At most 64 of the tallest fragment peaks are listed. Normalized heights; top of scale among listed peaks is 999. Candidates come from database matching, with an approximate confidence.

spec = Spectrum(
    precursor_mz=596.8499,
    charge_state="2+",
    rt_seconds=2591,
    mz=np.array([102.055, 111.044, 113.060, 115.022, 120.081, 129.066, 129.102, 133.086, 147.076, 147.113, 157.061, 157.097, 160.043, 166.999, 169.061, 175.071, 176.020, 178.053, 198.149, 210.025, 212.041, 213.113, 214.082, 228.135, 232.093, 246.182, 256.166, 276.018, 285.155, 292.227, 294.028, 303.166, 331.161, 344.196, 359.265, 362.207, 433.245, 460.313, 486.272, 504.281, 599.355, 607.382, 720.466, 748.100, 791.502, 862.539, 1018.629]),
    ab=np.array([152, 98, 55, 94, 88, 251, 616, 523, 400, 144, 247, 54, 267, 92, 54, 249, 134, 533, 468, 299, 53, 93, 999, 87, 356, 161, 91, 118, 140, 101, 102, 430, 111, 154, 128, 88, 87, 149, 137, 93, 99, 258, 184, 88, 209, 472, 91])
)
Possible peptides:
1. SSGVAAIFTLVK | 99%
Molecular formula: C55H93N13O16; Calculated mass: 1191.6863 Da; Intensity explained: 59%; Backbone bonds with an ion: 10 of 11; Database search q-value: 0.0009; Protein match: CTCK domain-containing protein (BOX15_Mlig013177g1, A0A267DGZ8); Protein's organism: Macrostomum lignano; Measured neutral mass: 1191.685 Da; Stretches of unproven order: none
Fragment ions: 147.113 y1+ +K | 246.182 y2+ +V | 359.265 y3+ +L | 460.313 y4+ +T | 607.382 y5+ +F | 720.466 y6+ +I | 791.502 y7+ +A | 862.539 y8+ +A | 1018.629 y10+ +GV | 175.071 b2+ +SS | 232.093 b3+ +G | 331.161 b4+ +V | 129.102 y1-H2O+ | 157.061 b2-H2O+ | 214.082 b3-H2O+ | 147.076 a2+ | 303.166 a4+ | 157.097 internal-GV | 228.135 internal-GVA | 256.166 internal-AAI | 344.196 internal-IFT-H2O | 362.207 internal-IFT | 433.245 internal-AIFT | 120.081 Imm-F

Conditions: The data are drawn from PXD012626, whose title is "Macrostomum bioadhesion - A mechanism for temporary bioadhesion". The sample comes from Macrostomum lignano. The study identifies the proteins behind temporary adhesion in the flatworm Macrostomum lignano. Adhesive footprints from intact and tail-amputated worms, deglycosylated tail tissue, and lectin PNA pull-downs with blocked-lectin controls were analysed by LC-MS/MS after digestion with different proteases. Experimental condition: strain: DV1; material: adhesive footprints. Digested with trypsin. Instrument: Q Exactive; fragmentation: HCD.